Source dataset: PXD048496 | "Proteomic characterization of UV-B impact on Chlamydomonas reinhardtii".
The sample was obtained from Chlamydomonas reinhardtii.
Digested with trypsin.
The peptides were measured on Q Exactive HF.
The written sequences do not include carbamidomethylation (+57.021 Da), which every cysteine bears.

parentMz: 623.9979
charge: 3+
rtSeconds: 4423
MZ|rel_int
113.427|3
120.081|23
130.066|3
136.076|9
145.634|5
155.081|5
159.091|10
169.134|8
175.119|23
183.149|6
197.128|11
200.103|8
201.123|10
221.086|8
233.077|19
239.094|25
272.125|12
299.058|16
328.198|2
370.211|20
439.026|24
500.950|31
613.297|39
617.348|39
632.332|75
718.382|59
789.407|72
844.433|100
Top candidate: GAAEAAAAVAGAVAATTAGAAAR
Assignment confidence: 0.90
Mods: none
Error: +0.8 ppm
Matched intensity: 38%
Bond coverage: 6 of 22
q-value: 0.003
Source protein: NUA/TPR/MLP1-2-like domain-containing protein (CHLRE_11g468356v5, A0A2K3D847)
Residues: 1781-1803
Precursor neutral mass: 1868.972 Da
Order not fixed by the main ion series: G1-A3, E4-A8, V9-A14, T17-A22
Matched peaks: 175.119 (y1), 200.103 (b3), 272.125 (internal AAE), 613.297 (b8), 617.348 (y7), 718.382 (y8), 789.407 (y9)